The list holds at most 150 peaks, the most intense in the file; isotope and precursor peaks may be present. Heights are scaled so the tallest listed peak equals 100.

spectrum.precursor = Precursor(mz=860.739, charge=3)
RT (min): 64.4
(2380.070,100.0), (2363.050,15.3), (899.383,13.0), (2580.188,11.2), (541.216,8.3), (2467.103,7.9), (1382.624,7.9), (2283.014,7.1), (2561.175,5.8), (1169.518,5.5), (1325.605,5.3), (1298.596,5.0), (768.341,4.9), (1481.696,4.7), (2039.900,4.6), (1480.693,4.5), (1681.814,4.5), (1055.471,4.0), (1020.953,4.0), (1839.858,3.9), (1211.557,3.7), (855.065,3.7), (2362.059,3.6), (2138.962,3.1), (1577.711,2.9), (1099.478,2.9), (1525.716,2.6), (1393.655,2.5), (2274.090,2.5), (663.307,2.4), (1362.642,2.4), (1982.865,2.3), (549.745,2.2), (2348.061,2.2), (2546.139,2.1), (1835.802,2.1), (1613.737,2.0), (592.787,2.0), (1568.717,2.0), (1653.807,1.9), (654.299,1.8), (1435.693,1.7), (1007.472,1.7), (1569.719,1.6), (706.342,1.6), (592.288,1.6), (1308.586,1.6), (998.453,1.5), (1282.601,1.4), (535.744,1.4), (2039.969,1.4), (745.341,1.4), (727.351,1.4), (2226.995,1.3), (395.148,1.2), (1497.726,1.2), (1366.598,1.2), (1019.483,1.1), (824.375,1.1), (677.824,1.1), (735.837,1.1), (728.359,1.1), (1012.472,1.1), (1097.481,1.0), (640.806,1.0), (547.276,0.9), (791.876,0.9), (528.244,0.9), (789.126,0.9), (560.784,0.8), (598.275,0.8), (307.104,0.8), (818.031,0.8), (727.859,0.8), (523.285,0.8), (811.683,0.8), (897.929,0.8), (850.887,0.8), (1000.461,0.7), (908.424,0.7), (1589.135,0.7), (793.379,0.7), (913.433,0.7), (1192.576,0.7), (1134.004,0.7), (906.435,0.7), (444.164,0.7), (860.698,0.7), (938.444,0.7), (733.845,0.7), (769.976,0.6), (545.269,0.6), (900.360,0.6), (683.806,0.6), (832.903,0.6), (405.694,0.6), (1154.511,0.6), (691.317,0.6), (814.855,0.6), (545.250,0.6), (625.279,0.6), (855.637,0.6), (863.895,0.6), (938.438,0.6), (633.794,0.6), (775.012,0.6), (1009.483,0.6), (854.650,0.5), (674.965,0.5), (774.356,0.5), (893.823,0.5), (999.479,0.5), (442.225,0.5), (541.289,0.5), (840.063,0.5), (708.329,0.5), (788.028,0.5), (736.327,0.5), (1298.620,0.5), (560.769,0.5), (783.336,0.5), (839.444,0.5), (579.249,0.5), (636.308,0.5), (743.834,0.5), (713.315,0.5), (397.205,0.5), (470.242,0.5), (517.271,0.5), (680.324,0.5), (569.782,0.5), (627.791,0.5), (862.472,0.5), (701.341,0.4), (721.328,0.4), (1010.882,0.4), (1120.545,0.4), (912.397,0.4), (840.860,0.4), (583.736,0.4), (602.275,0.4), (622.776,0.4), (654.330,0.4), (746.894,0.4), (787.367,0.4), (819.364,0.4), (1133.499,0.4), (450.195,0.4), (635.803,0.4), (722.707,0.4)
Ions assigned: y2 = 307.104; y3 = 444.164; y4 = 541.216; y5 = 654.299; y6 = 768.341; y7 = 899.383; y7^2 = 450.195; y8 = 998.453; y9 = 1055.471; y9^2 = 528.244; y10 = 1169.518; y11 = 1282.601; y15 = 1835.802; y16 = 1982.865; y17 = 2039.900; y18 = 2138.962; y20 = 2283.014; y21 = 2380.070; y22 = 2467.103; b5 = 442.225; b6 = 541.289; b11^2 = 569.782; b12 = 1298.596; b13^2 = 706.342; b14 = 1525.716; b15^2 = 791.876; b16 = 1681.814; b19 = 2039.969; b21 = 2274.090; y20-NH3^2 = 1133.499; y21-H2O = 2362.059; y21-NH3 = 2363.050; b6-H2O = 523.285; b11-H2O = 1120.545; b11-H2O^2 = 560.784; b13-H2O = 1393.655; b16-NH3^2 = 832.903; b17-H2O^2 = 897.929; a14 = 1497.726; a16 = 1653.807; prec-NH3^3 = 855.065; prec = 2580.188; internal PHC(cam) = 395.148; internal PGSVGF = 545.269; y20-NH3^2+i = 1134.004
Potential peptides:
1. LSPGSVGFHQQC(cam)INGVMNLPHC(cam)Q | confident
Chemical formula: C109H170N34O33S3
Bond coverage: 18 of 22
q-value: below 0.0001
Precursor neutral mass: 2579.195 Da

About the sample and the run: Enzyme: trypsin. Measured on timsTOF Pro.